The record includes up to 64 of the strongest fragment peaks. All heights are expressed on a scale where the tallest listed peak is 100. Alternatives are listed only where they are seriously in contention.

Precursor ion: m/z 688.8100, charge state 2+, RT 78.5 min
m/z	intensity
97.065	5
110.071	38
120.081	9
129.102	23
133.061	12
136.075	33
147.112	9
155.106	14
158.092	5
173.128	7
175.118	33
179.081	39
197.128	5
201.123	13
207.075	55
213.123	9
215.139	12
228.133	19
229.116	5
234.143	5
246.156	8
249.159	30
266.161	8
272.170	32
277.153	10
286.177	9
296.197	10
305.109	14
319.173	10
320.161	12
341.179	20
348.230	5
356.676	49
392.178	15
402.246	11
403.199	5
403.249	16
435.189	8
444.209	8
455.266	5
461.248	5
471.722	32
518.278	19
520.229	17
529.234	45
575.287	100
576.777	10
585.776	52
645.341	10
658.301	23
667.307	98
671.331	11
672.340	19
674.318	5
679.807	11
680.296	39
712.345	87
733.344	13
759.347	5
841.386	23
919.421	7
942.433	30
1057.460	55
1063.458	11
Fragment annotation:
175.12 y1 +R
246.16 y2 +A
461.25 y4 +SQ
575.29 y6 +GG
712.35 y7 +H
356.68 y7^2
841.39 y8 +E
942.43 y9 +T
471.72 y9^2
1057.46 y10 +D
529.23 y10^2
585.78 y11^2 +I
207.08 b1 +[Carbamyl]-Y
320.16 b2 +I
435.19 b3 +D
158.09 y1-NH3
520.23 y10-H2O^2
576.78 y11-H2O^2
179.08 a1
679.81 prec-H2O^2
680.30 prec-NH3^2
201.12 int. ID-CO
229.12 int. ID
110.07 imm. H
136.08 imm. Y
Best match: [Carbamyl]-YIDTEHGGSQAR
P(correct): 0.99
Modifications: carbamylation on the N-terminus
Explained intensity: 59%
From protein: Protein transport protein Sec23A (SEC23A, Q15436)
Protein positions: 705-716
Species: Homo sapiens
Order taken from the database: S9-Q10

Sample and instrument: Biological source: Homo sapiens. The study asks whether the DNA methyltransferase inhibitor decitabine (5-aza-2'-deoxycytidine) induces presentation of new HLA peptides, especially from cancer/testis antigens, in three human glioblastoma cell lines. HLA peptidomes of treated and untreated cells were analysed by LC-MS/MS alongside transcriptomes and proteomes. Frag. method: HCD.